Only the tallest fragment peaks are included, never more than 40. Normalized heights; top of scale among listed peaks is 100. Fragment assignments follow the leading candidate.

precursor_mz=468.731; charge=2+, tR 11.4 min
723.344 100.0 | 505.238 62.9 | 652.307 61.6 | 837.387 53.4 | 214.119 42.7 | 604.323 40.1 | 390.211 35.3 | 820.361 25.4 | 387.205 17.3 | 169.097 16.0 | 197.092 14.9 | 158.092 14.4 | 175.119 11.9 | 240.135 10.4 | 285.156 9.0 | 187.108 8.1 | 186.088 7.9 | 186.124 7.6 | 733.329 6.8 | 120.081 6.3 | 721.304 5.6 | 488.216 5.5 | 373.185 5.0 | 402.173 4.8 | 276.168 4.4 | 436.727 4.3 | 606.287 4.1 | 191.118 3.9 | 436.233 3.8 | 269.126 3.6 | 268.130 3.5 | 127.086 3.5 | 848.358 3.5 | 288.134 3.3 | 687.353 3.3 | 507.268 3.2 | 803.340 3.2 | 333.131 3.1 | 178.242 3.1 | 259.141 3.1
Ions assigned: y1 +R 175.119 | y2 +T 276.168 | y3 +N 390.211 | y4 +D 505.238 | y5 +F 652.307 | y6 +A 723.344 | y7 +N 837.387 | b2 +VN 214.119 | b3 +A 285.156 | y1-NH3 158.092 | y2-NH3 259.141 | y3-NH3 373.185 | y4-NH3 488.216 | y7-NH3 820.361 | b2-NH3 197.092 | b3-NH3 268.130 | a2 186.124 | internal NA 186.088 | imm(F) 120.081
Proposed peptides:
1) VNAFDNTR [near certain]
Formula: C39H61N13O14 | Explained intensity: 75% | Precursor neutral mass: 935.447 Da | Residues whose order the peaks leave open: none

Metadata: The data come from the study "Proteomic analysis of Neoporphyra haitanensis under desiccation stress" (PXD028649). Sample origin: Pyropia haitanensis. Sample details: material: thalli; treatment: hydrated (control). Proteolysis was carried out with trypsin. The fragmentation method was HCD, and the measurements were made on Orbitrap Fusion Lumos.